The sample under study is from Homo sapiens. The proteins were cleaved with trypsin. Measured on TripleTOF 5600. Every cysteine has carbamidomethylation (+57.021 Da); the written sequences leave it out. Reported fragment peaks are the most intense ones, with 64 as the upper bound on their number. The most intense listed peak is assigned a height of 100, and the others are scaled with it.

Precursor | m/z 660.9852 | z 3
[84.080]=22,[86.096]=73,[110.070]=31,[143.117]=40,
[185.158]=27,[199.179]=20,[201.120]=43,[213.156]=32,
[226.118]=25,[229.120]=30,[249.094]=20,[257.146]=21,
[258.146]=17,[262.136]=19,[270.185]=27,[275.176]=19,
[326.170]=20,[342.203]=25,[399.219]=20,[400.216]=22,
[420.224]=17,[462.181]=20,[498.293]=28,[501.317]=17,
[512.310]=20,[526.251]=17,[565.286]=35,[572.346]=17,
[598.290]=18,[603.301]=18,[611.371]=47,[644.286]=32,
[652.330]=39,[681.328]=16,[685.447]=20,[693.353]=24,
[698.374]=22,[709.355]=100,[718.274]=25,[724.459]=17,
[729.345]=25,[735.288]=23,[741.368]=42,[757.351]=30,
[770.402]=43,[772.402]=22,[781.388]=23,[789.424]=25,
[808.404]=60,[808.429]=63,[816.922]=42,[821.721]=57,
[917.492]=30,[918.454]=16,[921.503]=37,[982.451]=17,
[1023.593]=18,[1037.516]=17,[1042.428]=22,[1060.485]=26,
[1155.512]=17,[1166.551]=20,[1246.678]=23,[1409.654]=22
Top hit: DLDGNGYPDLIVGSFGVDK [high]
Monoisotopic mass: 1979.9476 Da
Error: -7.0 ppm
Source protein: Integrin alpha-5 (ITGA5, P08648)
Protein positions: 465-483
Protein's organism: Homo sapiens
Observed mass: 1979.934 Da
Residues the ladder does not order: D1-L2, D3-Y7, P8-L10, S14-V17, D18-K19
What each peak is: imm. K-NH3 = 84.080, imm. L/I = 86.096, a2 = 201.120, b2 = 229.120, y2 = 262.136, int PDL = 326.170, int DLI = 342.203, y4-H2O = 400.216, y6 = 652.330, y7 = 709.355, b7-NH3 = 718.274, b7 = 735.288, y8 = 808.429, y9 = 921.503, b10-H2O = 1042.428, b11-H2O = 1155.512, y12 = 1246.678